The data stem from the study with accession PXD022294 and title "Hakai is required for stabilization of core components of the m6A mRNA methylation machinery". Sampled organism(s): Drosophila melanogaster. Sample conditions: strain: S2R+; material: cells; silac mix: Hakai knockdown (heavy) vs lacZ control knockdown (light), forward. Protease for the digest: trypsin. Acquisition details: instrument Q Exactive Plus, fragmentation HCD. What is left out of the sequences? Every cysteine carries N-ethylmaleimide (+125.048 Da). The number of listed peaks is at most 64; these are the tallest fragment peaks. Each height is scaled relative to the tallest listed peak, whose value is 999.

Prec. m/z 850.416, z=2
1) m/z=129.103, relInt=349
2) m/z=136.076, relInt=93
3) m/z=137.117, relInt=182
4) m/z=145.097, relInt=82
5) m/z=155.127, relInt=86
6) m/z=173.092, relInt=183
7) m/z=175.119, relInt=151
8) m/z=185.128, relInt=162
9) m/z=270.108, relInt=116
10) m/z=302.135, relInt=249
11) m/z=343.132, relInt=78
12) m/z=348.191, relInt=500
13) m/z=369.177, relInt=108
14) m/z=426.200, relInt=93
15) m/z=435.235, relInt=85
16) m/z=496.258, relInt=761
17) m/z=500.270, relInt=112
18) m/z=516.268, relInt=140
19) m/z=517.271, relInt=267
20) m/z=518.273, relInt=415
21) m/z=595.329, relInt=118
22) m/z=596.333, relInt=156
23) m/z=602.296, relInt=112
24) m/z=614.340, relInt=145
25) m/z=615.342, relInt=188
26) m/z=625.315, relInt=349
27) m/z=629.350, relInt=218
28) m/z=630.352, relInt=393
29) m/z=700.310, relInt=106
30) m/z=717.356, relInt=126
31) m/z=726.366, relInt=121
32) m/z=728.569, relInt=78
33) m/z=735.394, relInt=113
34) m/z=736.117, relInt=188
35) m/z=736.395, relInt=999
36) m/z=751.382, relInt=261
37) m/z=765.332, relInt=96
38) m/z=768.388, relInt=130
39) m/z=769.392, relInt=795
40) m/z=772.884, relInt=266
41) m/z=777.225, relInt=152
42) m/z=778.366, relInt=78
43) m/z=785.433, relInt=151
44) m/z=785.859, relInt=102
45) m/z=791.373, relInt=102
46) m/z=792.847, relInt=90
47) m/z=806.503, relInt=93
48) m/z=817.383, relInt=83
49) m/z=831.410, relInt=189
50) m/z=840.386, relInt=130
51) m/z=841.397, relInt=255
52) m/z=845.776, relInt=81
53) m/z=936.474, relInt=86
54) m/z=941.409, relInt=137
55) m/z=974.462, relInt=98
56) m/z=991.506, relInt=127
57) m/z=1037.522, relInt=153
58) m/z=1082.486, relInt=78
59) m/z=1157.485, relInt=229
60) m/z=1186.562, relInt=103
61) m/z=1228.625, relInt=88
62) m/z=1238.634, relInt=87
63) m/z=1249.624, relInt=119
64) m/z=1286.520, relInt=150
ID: [+26.0157]-ENVGAPDGQQSRPYR [0.90]
PTMs: an acetaldehyde adduct on the N-terminus | Calculated monoisotopic mass: 1698.8074 Da | Bond coverage: 8 of 14 | Protein: LD07162p (vig, Q9V426) | Location: 178-192 | Precursor neutral mass: 1698.817 Da
Ion assignments: {"136.08": "imm. Y", "175.12": "y1", "270.11": "b2", "369.18": "b3", "426.20": "b4", "435.24": "y3", "496.26": "y8^2", "602.30": "y10^2", "772.88": "y14^2", "991.51": "y8", "1186.56": "y10-NH3"}